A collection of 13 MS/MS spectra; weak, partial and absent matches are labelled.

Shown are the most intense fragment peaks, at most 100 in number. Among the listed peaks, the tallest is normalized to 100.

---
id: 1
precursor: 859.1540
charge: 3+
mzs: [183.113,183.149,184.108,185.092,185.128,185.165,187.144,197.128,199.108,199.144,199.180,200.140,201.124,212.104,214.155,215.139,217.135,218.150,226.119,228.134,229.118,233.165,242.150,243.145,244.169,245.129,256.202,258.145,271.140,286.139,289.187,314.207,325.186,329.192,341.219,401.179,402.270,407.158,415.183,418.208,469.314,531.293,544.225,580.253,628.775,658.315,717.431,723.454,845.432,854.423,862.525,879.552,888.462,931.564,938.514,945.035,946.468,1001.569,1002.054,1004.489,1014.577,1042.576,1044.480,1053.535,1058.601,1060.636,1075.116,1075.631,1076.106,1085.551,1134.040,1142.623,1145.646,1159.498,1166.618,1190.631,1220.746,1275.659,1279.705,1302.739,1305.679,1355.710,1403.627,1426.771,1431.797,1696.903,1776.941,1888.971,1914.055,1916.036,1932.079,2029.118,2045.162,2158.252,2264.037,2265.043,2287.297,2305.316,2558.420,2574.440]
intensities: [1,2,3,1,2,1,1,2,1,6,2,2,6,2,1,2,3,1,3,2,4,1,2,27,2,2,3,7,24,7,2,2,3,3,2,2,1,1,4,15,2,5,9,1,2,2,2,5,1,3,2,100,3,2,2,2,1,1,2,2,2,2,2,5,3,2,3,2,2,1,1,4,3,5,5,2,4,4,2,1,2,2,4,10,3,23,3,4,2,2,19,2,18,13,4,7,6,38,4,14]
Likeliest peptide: (+57.02)-NVFIIGATNRPDIIDPAILRPGR
ID confidence: toss-up
What each peak is: 185.128 -> internal AI; 201.124 -> internal DI-CO; 229.118 -> internal DI; 242.150 -> internal IGA; 243.145 -> a2; 271.140 -> b2; 329.192 -> y3; 401.179 -> b3-NH3; 418.208 -> b3; 531.293 -> b4; 862.525 -> y8-NH3; 879.552 -> y8; 1014.577 -> y19-NH3++; 1220.746 -> y11; 1355.710 -> b12; 1696.903 -> b15; 1776.941 -> b16-NH3; 1914.055 -> y18-H2O; 1932.079 -> y18; 2045.162 -> y19; 2158.252 -> y20; 2287.297 -> y21-H2O; 2305.316 -> y21

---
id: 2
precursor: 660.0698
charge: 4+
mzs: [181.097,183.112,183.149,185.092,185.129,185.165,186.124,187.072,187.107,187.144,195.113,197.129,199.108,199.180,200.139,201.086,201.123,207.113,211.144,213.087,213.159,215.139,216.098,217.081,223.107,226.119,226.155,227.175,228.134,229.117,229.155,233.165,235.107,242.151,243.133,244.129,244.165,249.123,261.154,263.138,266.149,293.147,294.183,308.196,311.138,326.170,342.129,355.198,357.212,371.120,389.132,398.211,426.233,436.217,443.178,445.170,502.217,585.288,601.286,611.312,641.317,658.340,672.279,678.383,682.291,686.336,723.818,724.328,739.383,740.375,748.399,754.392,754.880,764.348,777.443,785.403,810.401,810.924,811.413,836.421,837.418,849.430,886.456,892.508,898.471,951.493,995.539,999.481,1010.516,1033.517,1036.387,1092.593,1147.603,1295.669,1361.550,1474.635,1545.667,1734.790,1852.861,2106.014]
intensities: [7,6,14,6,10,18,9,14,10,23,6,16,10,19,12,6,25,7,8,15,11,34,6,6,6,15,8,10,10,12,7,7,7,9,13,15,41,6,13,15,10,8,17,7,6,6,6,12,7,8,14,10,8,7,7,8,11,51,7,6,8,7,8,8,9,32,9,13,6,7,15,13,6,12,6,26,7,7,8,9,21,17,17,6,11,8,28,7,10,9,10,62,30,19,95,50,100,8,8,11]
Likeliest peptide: GTGLQPGEEELPDIAPPLVTPDEPK with a calcium ion in place of two protons (+37.947 Da); the site is not settled
ID confidence: very likely
Taxon: Mus musculus
What each peak is: 187.107 -> y3++; 216.098 -> b3; 226.155 -> y2-H2O; 244.165 -> y2; 266.149 -> internal APP; 293.147 -> y5++; 308.196 -> internal PPL; 326.170 -> internal LPD; 342.129 -> internal PDE; 355.198 -> y3-H2O; 443.178 -> internal TPDE; 585.288 -> y5; 611.312 -> b7; 686.336 -> y6; 785.403 -> y7; 995.539 -> y9; 1036.387 -> b10; 1092.593 -> y10; 1361.550 -> b13; 1474.635 -> b14; 1545.667 -> b15; 1852.861 -> b18

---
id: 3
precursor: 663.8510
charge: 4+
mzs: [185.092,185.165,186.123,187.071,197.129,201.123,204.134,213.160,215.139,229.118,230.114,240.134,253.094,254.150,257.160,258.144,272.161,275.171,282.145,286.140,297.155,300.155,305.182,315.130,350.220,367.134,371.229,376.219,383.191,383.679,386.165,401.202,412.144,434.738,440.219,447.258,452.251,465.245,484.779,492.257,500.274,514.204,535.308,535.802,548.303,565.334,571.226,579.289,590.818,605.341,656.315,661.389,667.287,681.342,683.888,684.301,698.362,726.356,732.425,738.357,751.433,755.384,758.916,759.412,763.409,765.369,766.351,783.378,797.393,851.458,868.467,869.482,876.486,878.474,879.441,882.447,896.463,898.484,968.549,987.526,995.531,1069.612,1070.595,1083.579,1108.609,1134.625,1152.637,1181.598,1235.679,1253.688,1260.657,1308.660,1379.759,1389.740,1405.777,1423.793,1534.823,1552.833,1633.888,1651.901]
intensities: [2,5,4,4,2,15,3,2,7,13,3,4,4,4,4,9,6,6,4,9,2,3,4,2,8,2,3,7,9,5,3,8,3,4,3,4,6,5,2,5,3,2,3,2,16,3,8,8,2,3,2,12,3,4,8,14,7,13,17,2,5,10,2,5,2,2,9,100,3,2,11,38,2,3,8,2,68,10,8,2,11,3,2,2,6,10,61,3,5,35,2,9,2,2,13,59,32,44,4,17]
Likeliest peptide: no peptide assigned

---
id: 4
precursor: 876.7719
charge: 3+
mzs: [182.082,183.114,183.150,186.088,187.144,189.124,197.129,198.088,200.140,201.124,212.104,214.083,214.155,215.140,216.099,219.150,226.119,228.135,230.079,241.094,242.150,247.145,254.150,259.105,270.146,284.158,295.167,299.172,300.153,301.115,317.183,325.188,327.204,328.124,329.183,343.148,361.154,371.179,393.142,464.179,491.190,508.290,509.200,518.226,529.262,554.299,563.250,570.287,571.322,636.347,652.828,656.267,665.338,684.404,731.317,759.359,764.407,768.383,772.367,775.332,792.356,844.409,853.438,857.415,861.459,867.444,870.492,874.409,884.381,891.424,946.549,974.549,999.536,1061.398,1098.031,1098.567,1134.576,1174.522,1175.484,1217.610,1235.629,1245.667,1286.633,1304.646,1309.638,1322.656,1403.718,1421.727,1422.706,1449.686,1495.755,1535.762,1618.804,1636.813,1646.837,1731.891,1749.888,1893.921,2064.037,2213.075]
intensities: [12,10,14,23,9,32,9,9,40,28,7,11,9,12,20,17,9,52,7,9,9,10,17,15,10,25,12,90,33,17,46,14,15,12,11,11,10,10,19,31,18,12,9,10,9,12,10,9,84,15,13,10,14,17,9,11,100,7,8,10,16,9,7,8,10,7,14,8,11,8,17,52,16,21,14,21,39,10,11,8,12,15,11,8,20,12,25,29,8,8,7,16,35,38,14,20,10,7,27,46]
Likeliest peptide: VTGLHQQPLC(+57.02)TSVNTIYDNAVQGL
ID confidence: near certain
PTMs: carbamidomethylation on C10
Taxon: Mus musculus
What each peak is: 183.114 -> b2-H2O; 189.124 -> y2; 201.124 -> b2; 299.172 -> y3-H2O; 300.153 -> y3-NH3; 301.115 -> internal DNA; 317.183 -> y3; 329.183 -> internal NTI; 371.179 -> internal PLC(+57.02); 393.142 -> internal YDN; 464.179 -> internal YDNA; 508.290 -> b5; 636.347 -> b6; 652.828 -> b12-H2O++; 764.407 -> b7; 768.383 -> b14++; 861.459 -> b8; 946.549 -> a9; 974.549 -> b9; 1098.031 -> b20-H2O++; 1134.576 -> b10; 1217.610 -> b11-H2O; 1235.629 -> b11; 1304.646 -> b12-H2O; 1322.656 -> b12; 1403.718 -> b13-H2O; 1421.727 -> b13; 1535.762 -> b14; 1618.804 -> b15-H2O; 1636.813 -> b15; 1731.891 -> b16-H2O; 1749.888 -> b16; 2213.075 -> b20

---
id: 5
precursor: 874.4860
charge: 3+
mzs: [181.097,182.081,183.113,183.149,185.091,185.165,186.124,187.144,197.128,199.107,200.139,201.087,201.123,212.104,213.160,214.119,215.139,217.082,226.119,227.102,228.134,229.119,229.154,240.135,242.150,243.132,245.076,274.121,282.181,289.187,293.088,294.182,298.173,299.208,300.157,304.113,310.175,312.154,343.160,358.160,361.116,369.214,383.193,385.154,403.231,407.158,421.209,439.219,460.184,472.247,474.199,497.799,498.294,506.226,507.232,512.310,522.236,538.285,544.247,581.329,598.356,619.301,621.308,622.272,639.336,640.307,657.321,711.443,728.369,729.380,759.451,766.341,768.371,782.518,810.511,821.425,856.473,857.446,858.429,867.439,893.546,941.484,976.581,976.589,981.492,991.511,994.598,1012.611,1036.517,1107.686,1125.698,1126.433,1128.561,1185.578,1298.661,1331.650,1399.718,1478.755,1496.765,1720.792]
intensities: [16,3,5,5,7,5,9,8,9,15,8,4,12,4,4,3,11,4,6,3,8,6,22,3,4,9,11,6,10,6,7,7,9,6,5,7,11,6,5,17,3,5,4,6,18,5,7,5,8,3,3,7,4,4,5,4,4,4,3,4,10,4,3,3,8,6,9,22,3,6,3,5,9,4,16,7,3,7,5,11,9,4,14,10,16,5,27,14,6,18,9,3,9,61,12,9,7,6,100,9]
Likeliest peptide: (+57.02)-LKLGEIVTTIPTIGFNVETVEYK
ID confidence: likely
What each peak is: 181.097 -> internal PT-H2O; 183.113 -> internal VT-H2O; 185.165 -> internal IV-CO; 186.124 -> internal NV-CO; 187.144 -> internal TI-CO; 197.128 -> internal TI-H2O; 199.107 -> internal PT; 201.123 -> internal VT; 213.160 -> internal IV; 214.119 -> internal NV; 215.139 -> internal TI; 229.119 -> internal VE; 243.132 -> internal EI; 282.181 -> b2-NH3; 299.208 -> b2; 300.157 -> internal LGE; 310.175 -> y2; 343.160 -> internal NVE; 369.214 -> internal PTIG; 421.209 -> y3-H2O; 439.219 -> y3; 497.799 -> b9-H2O++; 498.294 -> b9-NH3++; 538.285 -> y4; 581.329 -> b5-NH3; 598.356 -> b5; 639.336 -> y5; 711.443 -> b6; 768.371 -> y6; 782.518 -> a7; 810.511 -> b7; 867.439 -> y7; 893.546 -> b8-H2O; 981.492 -> y8; 994.598 -> b9-H2O; 1012.611 -> b9; 1107.686 -> b10-H2O; 1125.698 -> b10; 1128.561 -> y9; 1185.578 -> y10; 1298.661 -> y11; 1399.718 -> y12; 1478.755 -> y13-H2O; 1496.765 -> y13

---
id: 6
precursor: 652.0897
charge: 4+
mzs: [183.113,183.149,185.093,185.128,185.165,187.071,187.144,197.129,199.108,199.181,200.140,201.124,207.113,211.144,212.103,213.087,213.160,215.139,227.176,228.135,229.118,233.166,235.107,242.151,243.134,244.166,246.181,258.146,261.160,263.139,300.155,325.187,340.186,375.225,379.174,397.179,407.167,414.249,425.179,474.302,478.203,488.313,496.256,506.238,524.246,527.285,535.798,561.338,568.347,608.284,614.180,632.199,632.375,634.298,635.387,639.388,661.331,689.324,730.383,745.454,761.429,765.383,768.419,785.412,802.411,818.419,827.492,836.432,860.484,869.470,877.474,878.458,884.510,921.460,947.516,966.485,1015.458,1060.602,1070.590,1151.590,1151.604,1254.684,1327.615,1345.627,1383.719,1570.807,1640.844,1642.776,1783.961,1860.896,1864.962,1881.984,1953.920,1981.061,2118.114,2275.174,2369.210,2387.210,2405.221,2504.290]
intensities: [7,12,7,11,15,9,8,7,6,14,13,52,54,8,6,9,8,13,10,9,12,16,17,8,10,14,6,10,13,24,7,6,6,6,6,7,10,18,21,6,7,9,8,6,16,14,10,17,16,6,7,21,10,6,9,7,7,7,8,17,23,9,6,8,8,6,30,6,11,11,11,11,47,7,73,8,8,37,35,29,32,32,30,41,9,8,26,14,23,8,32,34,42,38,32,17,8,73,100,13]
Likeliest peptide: TVESAHVQLAWEH(+57.02)ISDLASSVLR
ID confidence: very likely
PTMs: carbamidomethylation on H13
Taxon: Mus musculus
What each peak is: 183.113 -> b2-H2O; 201.124 -> b2; 300.155 -> internal DLA; 425.179 -> internal ESAH; 474.302 -> y4; 524.246 -> internal EH(+57.02)IS; 561.338 -> y5; 632.375 -> y6; 730.383 -> y19+++; 745.454 -> y7; 785.412 -> y13++; 802.411 -> y21+++; 860.484 -> y8; 877.474 -> y15++; 947.516 -> y9; 1060.602 -> y10; 1254.684 -> y11; 1383.719 -> y12; 1640.844 -> y14; 1860.896 -> b16; 1864.962 -> y16-NH3; 1881.984 -> y16; 1981.061 -> y17; 2118.114 -> y18; 2387.210 -> y21-H2O; 2405.221 -> y21; 2504.290 -> y22

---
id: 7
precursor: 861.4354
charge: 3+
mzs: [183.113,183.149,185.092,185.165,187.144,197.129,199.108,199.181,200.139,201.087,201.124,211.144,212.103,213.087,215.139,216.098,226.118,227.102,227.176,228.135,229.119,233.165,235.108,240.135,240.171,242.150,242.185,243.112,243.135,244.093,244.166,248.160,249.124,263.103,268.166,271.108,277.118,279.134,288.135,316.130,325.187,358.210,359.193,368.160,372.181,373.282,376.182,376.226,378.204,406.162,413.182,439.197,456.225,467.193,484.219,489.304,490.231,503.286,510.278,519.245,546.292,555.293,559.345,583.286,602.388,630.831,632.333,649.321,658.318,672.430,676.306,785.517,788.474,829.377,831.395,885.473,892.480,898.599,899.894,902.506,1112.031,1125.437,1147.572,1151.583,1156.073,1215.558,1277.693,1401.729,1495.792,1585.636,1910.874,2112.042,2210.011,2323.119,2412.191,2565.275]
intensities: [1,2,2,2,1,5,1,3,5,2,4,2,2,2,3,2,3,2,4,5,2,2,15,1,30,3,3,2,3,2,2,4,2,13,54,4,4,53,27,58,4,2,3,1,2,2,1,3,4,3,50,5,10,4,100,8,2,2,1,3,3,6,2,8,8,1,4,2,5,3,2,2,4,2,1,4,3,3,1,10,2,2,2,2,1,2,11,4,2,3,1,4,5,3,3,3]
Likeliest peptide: VATAQDDITGDGTTSNVLIIGELLK with a potassium ion in place of a proton (+37.956 Da); the site is not settled
ID confidence: toss-up
What each peak is: 187.144 -> y3++; 242.185 -> y2-H2O; 244.166 -> a3; 325.187 -> b4-H2O; 373.282 -> y3; 559.345 -> y5; 672.430 -> y6; 785.517 -> y7; 898.599 -> y8; 1112.031 -> y21-NH3++; 1125.437 -> b11; 1147.572 -> y22-NH3++; 1156.073 -> y22++; 1585.636 -> b16; 1910.874 -> b19; 2112.042 -> y20; 2210.011 -> b22; 2323.119 -> b23; 2412.191 -> y23

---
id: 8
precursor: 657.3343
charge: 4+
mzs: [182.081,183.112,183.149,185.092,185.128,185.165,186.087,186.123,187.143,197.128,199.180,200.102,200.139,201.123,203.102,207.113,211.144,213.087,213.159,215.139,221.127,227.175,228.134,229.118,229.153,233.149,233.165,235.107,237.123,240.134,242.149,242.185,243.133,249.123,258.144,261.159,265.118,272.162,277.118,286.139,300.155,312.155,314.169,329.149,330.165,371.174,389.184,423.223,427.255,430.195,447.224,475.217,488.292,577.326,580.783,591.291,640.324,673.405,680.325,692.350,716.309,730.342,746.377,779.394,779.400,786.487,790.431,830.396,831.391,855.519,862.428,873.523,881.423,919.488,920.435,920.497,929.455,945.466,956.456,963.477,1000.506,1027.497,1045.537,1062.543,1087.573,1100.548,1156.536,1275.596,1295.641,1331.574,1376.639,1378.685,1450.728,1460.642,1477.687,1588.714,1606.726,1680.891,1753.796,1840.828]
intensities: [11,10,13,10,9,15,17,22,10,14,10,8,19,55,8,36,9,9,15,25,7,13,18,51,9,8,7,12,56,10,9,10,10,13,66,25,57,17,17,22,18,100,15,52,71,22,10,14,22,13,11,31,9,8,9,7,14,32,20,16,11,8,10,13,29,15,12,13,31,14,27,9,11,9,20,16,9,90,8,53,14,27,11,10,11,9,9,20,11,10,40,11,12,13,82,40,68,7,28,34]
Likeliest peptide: (+57.02)-KLFIGGLSFETTDDSLREHFEK
ID confidence: likely
What each peak is: 186.123 -> b1; 228.134 -> internal IGG; 258.144 -> y2-H2O; 423.223 -> y3; 580.783 -> y9++; 673.405 -> b6; 730.342 -> y12-H2O++; 786.487 -> b7; 873.523 -> b8; 1045.537 -> y8; 1275.596 -> y10; 1376.639 -> y11; 1460.642 -> y12-NH3; 1477.687 -> y12; 1588.714 -> y13-H2O; 1606.726 -> y13; 1753.796 -> y14; 1840.828 -> y15

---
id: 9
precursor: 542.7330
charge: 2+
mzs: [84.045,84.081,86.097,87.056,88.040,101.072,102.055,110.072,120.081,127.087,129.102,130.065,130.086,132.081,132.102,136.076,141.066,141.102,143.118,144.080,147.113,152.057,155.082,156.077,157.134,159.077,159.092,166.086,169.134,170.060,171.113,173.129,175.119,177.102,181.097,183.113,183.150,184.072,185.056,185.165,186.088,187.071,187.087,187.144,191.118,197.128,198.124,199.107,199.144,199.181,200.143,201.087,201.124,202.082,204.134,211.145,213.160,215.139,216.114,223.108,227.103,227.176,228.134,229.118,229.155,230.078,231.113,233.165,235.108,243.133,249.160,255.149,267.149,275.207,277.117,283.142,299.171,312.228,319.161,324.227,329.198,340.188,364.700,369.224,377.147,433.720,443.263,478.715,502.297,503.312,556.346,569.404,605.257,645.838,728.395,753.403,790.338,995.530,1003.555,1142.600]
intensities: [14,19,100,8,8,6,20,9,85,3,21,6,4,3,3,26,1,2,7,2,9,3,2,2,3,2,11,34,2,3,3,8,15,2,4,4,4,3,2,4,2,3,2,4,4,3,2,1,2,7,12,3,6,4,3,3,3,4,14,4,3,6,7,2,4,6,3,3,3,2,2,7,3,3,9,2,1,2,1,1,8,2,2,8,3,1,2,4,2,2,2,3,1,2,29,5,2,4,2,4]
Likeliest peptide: INFDDNAEF
ID confidence: toss-up
What each peak is: 84.045 -> immonium E-H2O; 86.097 -> immonium L/I; 87.056 -> immonium N; 88.040 -> immonium D; 102.055 -> immonium E; 120.081 -> immonium F; 166.086 -> y1; 200.143 -> a2; 228.134 -> b2; 277.117 -> y2-H2O; 377.147 -> internal NFD; 605.257 -> b5; 790.338 -> b7

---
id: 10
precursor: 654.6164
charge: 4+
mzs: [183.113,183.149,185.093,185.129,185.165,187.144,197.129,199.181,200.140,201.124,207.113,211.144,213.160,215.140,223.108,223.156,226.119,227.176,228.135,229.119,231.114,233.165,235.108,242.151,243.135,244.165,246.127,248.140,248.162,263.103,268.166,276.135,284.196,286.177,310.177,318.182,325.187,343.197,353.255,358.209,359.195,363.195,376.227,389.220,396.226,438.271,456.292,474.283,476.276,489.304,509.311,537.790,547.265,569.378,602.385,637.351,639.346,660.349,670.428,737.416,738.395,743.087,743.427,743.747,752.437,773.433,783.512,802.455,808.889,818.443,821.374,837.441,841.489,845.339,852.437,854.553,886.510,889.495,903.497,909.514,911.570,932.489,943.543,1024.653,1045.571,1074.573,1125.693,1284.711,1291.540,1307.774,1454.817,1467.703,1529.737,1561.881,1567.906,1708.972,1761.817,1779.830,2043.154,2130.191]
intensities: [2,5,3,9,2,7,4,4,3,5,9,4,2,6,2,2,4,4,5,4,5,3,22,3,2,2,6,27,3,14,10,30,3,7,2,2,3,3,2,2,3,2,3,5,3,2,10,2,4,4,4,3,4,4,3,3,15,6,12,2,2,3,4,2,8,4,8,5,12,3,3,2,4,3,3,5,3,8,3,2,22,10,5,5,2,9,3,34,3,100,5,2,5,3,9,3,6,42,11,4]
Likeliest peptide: (+57.02)-FALPSPQHILGLPIGQHIYLSTR
ID confidence: likely
What each peak is: 248.140 -> a2; 268.166 -> internal GLP; 276.135 -> b2; 284.196 -> internal ILG; 363.195 -> y3; 389.220 -> b3; 396.226 -> internal PIGQ; 537.790 -> y9++; 547.265 -> internal PSPQH; 639.346 -> y5; 660.349 -> internal PSPQHI; 743.087 -> y20+++; 743.427 -> y20+++ isotope; 752.437 -> y6; 889.495 -> y7; 909.514 -> y16++; 1074.573 -> y9; 1284.711 -> y11; 1454.817 -> y13; 1567.906 -> y14; 1708.972 -> b16-H2O; 2043.154 -> y18; 2130.191 -> y19

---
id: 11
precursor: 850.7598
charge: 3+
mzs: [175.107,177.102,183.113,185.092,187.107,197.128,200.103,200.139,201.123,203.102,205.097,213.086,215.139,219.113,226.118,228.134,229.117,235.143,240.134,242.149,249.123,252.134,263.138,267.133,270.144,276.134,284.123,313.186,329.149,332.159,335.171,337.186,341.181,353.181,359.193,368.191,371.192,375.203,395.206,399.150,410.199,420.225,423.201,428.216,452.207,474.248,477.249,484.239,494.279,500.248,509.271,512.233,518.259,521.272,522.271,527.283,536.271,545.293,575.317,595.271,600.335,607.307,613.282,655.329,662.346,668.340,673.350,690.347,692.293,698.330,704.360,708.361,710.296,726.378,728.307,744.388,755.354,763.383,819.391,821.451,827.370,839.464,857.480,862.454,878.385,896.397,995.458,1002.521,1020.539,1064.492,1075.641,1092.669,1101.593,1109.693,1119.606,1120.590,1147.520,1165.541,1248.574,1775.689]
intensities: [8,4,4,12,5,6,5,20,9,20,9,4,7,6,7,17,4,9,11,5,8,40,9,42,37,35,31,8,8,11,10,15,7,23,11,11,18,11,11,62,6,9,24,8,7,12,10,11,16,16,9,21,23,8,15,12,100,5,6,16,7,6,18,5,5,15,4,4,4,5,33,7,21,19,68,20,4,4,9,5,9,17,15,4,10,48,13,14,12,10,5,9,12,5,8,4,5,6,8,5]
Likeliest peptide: GSITSVQAIYVPADDLTDPAPATTF
ID confidence: near certain
PTMs: none
Taxon: Mus musculus
What each peak is: 240.134 -> b3-H2O; 249.123 -> y2-H2O; 252.134 -> internal PAT-H2O; 267.133 -> y2; 270.144 -> internal PAT; 284.123 -> internal PAD; 313.186 -> internal QAI; 337.186 -> internal PAPA; 341.181 -> b4-H2O; 359.193 -> b4; 371.192 -> internal PATT; 399.150 -> internal PADD; 428.216 -> b5-H2O; 512.233 -> internal PADDL; 518.259 -> y5-H2O; 527.283 -> b6-H2O; 536.271 -> y5; 545.293 -> b6; 607.307 -> y6; 613.282 -> internal PADDLT; 673.350 -> b7; 704.360 -> y7; 726.378 -> b8-H2O; 744.388 -> b8; 819.391 -> y8; 839.464 -> b9-H2O; 857.480 -> b9; 1002.521 -> b10-H2O; 1020.539 -> b10; 1101.593 -> b11-H2O; 1119.606 -> b11

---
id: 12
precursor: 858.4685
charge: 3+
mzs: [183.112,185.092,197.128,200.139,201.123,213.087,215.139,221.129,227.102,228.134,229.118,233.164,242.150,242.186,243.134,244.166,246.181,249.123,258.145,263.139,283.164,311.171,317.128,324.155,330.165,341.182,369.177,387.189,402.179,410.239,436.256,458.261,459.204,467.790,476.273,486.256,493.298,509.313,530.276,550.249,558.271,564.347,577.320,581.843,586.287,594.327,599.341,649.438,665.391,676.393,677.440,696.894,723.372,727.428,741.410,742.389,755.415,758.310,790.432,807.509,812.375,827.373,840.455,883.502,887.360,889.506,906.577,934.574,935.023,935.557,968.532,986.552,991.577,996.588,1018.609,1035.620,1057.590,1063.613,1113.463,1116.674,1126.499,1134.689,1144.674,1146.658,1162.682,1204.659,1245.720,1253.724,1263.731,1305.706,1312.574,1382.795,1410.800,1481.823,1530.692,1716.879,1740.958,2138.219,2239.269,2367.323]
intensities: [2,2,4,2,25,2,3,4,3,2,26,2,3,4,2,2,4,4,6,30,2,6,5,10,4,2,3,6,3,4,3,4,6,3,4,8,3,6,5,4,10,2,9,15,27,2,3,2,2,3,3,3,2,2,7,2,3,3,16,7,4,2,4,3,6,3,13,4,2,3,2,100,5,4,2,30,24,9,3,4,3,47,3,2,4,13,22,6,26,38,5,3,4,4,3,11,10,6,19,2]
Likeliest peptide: VETGILRP(+15.99)GMVVTFAPVNVTTEVK
ID confidence: toss-up
Other candidates: VETGILRPGM(+15.99)VVTFAPVNVTTEVK (long shot)
What each peak is under the best match: 201.123 -> a2; 229.118 -> b2; 246.181 -> y2; 311.171 -> internal PVN; 330.165 -> b3; 369.177 -> b4-H2O; 387.189 -> b4; 410.239 -> internal PVNV; 458.261 -> y4-H2O; 476.273 -> y4; 577.320 -> y5; 676.393 -> y6; 790.432 -> y7; 889.506 -> y8; 986.552 -> y9; 1057.590 -> y10; 1204.659 -> y11; 1305.706 -> y12

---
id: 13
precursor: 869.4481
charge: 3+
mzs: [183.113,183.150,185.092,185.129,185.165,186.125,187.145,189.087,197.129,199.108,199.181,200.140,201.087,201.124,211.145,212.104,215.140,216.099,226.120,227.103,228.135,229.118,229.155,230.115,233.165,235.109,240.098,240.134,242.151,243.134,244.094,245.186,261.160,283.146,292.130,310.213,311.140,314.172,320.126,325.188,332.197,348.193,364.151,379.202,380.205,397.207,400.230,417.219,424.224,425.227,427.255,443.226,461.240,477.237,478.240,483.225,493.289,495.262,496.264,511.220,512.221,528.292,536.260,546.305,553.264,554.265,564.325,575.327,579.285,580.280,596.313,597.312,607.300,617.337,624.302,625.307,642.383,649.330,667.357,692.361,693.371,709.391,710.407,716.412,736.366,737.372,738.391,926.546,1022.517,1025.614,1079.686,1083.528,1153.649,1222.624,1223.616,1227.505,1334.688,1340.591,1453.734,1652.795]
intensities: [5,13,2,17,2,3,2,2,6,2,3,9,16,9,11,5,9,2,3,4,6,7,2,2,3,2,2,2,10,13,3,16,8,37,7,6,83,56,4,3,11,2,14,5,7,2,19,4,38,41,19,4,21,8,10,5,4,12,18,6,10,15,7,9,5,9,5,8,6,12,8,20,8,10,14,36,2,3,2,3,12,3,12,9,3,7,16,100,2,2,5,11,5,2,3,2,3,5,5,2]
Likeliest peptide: TSIEDQDELSSLLQVPLVAGTVNR, carrying a sodium ion in place of a proton (+21.982 Da) at an undetermined site
ID confidence: toss-up
What each peak is: 189.087 -> b2; 528.292 -> y5-H2O; 546.305 -> y5; 617.337 -> y6; 716.412 -> y7; 926.546 -> y9; 1025.614 -> y10; 1227.505 -> b11; 1340.591 -> b12

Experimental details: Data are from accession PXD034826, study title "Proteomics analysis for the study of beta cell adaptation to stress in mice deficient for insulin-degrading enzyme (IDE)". The sample comes from Mus musculus. The proteins underwent trypsin digestion. Recorded on timsTOF. The software merged each recognised isotope cluster into one peak at charge 1.